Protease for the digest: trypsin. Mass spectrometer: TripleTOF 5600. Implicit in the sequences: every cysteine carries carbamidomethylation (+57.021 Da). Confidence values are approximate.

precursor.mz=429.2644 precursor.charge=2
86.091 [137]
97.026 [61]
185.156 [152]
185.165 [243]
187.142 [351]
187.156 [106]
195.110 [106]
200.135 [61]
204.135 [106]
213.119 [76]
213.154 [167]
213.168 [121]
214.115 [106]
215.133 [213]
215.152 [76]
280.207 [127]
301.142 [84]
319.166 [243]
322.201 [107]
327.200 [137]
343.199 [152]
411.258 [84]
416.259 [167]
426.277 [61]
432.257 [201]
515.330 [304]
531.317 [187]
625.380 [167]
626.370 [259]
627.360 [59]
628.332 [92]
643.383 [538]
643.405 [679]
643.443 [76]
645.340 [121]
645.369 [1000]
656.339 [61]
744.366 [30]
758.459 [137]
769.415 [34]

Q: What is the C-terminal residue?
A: Lysine, K.

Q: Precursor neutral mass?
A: Mass (neutral) 856.514 Da, computed as (m/z − 1.00728) × 2.

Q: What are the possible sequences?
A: VINVIN(+0.98)GK [0.98]

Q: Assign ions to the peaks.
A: 185.165 a2 | 204.135 y2 | 319.166 y3 | 327.200 b3 | 426.277 b4 | 432.257 y4 | 531.317 y5 | 628.332 y6-NH3 | 645.369 y6 | 758.459 y7